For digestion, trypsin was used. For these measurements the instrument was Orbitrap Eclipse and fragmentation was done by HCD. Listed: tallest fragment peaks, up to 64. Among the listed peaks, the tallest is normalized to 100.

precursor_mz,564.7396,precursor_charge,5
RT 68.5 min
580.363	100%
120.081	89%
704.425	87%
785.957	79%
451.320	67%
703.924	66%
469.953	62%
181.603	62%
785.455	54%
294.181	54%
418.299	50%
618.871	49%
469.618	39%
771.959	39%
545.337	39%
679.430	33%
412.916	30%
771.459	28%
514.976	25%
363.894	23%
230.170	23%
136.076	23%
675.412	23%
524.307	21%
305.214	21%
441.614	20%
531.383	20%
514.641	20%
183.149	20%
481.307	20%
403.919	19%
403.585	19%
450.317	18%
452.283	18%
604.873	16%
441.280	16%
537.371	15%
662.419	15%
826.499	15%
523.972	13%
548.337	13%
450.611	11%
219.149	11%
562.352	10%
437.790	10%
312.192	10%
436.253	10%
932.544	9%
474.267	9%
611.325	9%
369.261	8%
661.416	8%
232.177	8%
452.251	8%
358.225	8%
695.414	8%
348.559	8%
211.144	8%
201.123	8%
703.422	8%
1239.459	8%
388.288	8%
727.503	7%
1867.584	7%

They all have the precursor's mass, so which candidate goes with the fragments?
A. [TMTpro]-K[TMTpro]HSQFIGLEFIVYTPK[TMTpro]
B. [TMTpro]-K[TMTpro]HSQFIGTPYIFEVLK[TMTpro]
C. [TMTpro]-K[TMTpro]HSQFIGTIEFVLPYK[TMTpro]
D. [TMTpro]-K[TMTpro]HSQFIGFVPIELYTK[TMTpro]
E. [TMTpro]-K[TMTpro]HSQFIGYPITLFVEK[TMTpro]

E

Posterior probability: 0.99
Peak assignments:
| m/z | ion |
|---|---|
| 120.081 | imm(F) |
| 136.076 | imm(Y) |
| 183.149 | internal PI-CO |
| 211.144 | internal PI |
| 294.181 | internal PIT-H2O |
| 305.214 | intact tag |
| 312.192 | internal PIT |
| 363.894 | b4(3+) |
| 369.261 | b1(2+) |
| 412.916 | b5(3+) |
| 437.790 | b2(2+) |
| 450.611 | b6(3+) |
| 451.320 | y1 |
| 469.618 | b7(3+) |
| 469.953 | b7(3+) iso1 |
| 481.307 | b3(2+) |
| 523.972 | b8(3+) |
| 524.307 | b8(3+) iso1 |
| 545.337 | b4(2+) |
| 562.352 | y2-H2O |
| 580.363 | y2 |
| 618.871 | b5(2+) |
| 661.416 | y3-H2O |
| 675.412 | b6(2+) |
| 679.430 | y3 |
| 695.414 | b7-NH3(2+) |
| 703.924 | b7(2+) |
| 704.425 | b7(2+) iso1 |
| 785.455 | b8(2+) |
| 785.957 | b8(2+) iso1 |
| 826.499 | y4 |